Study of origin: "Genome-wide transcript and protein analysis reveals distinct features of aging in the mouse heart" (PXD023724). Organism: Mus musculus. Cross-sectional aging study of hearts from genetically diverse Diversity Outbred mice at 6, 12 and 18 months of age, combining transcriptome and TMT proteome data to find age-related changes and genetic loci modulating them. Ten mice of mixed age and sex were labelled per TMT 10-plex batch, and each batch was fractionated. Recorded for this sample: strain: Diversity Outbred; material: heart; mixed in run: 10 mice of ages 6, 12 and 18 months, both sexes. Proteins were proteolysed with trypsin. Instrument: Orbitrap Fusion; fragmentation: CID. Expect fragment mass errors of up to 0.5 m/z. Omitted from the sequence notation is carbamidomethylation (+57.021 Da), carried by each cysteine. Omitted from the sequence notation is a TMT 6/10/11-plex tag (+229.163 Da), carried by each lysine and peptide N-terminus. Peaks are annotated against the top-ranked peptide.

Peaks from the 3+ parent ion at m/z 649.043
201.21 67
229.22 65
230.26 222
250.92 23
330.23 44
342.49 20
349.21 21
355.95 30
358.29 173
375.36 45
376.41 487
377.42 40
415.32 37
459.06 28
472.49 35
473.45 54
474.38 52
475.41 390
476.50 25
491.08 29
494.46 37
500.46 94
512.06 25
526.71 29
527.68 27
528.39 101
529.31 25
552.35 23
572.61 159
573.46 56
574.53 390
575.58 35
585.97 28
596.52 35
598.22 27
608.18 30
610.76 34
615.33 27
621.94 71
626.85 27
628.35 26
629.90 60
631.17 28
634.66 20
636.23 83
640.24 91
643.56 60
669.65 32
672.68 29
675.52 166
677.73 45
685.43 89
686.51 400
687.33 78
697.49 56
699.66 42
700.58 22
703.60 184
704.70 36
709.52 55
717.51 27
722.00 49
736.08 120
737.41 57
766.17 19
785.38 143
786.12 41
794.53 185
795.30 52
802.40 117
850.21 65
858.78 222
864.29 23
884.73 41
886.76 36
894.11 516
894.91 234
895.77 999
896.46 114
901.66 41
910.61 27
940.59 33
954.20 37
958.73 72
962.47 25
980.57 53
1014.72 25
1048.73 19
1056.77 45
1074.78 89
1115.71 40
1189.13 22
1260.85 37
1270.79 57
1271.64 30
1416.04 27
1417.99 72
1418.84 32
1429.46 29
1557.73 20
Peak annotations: no ion series assigned
Best candidate: none found